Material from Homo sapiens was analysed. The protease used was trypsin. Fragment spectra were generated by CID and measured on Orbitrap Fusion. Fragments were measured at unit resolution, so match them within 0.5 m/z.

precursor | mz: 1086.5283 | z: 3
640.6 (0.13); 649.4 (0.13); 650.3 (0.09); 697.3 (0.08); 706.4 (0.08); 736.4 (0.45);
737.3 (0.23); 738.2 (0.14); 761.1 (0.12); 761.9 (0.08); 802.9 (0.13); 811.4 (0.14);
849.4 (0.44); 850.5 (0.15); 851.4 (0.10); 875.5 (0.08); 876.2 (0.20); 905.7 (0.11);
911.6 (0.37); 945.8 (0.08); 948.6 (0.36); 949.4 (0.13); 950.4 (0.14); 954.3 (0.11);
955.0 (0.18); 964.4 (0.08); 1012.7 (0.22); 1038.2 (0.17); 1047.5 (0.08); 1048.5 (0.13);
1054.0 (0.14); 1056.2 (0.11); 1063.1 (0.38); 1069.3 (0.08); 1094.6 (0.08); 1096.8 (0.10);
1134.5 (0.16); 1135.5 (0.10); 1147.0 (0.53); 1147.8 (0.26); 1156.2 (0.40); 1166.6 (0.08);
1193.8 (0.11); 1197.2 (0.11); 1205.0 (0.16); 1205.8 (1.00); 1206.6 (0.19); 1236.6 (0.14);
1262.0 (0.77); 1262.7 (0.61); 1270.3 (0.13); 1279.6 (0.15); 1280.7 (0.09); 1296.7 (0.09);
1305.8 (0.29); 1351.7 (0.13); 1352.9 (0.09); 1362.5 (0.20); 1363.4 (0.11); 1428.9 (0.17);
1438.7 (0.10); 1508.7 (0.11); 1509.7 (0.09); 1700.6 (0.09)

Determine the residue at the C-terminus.
Arginine [R].

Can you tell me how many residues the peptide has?
The peptide is 27 residues long.

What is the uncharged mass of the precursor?
Taking the proton mass 1.00728 off the m/z and then multiplying by 3 gives 3256.563 Da.

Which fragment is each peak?
640.6 b9^2+
649.4 y5
697.3 b10^2+
706.4 b4-NH3
736.4 y6
737.3 y6 isotope
761.1 b11^2+
811.4 b12^2+
849.4 y7
850.5 y7 isotope
875.5 b13^2+
948.6 y8
949.4 y8 isotope
955.0 b15^2+
964.4 b6-NH3
1047.5 y9
1094.6 b7
1134.5 y10
1135.5 y10 isotope
1205.0 b20^2+
1262.0 b21^2+
1262.7 b9-NH3
1279.6 b9
1280.7 b9 isotope
1508.7 y14
1509.7 y14 isotope

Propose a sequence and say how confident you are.
[TMT6plex]-HLNEEELGQLQTQASDTSVVLSMDNNR (confidence 0.90)

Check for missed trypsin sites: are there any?
No.

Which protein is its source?
Keratin, type II cytoskeletal 78 (KRT78, Q8N1N4), residues 248 to 274.

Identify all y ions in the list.
y5, y6, y7, y8, y9, y10 and y14.

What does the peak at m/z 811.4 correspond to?
m/z 811.4 = b12^2+; the first 12 residues (HLNEEELGQLQT), charge 2+.